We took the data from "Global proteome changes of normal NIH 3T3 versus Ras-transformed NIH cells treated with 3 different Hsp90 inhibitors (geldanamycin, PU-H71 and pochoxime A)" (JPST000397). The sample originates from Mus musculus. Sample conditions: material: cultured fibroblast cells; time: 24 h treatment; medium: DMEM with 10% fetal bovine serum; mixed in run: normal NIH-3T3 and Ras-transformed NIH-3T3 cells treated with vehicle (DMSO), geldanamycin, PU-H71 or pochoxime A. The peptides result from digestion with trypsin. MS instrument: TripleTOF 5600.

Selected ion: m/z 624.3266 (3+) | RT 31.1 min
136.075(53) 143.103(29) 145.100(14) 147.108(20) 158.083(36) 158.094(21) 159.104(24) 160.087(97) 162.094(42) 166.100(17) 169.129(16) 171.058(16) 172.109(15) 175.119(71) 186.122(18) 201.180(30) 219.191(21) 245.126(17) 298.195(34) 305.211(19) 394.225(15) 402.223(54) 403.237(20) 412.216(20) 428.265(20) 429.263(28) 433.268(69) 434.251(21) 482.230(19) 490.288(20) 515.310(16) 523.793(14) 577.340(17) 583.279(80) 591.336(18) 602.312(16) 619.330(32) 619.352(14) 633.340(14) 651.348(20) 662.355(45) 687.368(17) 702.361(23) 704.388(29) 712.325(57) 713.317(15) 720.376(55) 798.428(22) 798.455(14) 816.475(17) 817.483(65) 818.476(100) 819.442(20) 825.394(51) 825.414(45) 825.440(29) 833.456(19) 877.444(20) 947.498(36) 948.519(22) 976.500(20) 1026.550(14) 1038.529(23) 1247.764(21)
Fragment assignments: 175.119 (y1); 482.230 (y4); 583.279 (y5); 712.325 (y6); 825.414 (y7); 1038.529 (y9); 433.268 (b1); 490.288 (b2); 619.330 (b3); 720.376 (b4); 833.456 (b5); 947.498 (b6); 158.094 (y1-NH3); 245.126 (y2-NH3); 602.312 (b3-NH3); 702.361 (b4-H2O); 591.336 (a3); 136.075 (imm(Y)); 305.211 (tag ion)
ID: [iTRAQ8plex]-QGETLNVLETGYSR
Confidence: 0.99
Modified residues: an iTRAQ 8-plex tag on the N-terminus
Precursor mass error: -8.5 ppm
Cleavages seen: 11 of 13
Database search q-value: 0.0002
Measured neutral mass: 1869.958 Da
Stretches of unproven order: G11-S13